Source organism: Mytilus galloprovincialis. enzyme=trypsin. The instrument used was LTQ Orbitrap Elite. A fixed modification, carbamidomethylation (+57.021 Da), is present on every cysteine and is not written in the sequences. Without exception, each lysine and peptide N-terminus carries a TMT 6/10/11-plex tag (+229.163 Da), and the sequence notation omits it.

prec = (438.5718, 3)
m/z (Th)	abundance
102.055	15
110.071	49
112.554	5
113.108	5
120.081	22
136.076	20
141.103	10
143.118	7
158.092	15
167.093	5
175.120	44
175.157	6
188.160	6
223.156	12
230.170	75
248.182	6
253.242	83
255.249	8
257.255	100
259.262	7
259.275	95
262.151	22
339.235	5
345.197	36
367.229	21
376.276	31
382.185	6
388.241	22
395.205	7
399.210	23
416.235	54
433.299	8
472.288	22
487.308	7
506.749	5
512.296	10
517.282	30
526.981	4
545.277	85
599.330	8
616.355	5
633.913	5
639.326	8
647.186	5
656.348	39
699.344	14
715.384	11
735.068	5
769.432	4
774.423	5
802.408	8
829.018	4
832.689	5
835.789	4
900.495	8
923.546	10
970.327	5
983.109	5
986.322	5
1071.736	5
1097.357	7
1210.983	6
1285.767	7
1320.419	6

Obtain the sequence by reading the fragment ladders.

The precursor, m/z 438.5718 with charge state 3+, has neutral mass 1312.694 Da.

y series read C-terminus first; origin at water plus a proton (19.018):
y1 175.120: +156.102 = R
y2 262.151: +87.031 = S
y3 399.210: +137.059 = H
y4 512.296: +113.086 = L/I
y5 599.330: +87.034 = S
y6 656.348: +57.018 = G
y7 769.432: +113.084 = L/I
Gap from the last y ion to MH+: 544.27 = possibly E + W, after taking off the terminal +229.16 (order not shown)

b fragments, read from the N-terminus, starting with one proton (1.007):
b1 345.197: +344.190 = D with the terminal +229.16
b2 416.235: +71.038 = A
b3 545.277: +129.042 = E
b5 715.384: +170.107 = possibly A + V, or G + L/I (order not shown)
b6 802.408: +87.024 = S

Peptide match DAEIGSLHSR; calc. mass 1312.694 Da. These steps cannot tell L from I.

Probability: 0.99
Assignments: 102.06 E immonium, 110.07 H immonium, 158.09 y1-NH3, 175.12 y1, 230.17 whole tag, 262.15 y2, 345.20 b1, 382.19 y3-NH3, 388.24 a2, 395.21 int GSLH, 399.21 y3, 416.24 b2, 512.30 y4, 517.28 a3, 545.28 b3, 599.33 y5, 639.33 y6-NH3, 656.35 y6, 715.38 b5, 769.43 y7, 774.42 a6, 802.41 b6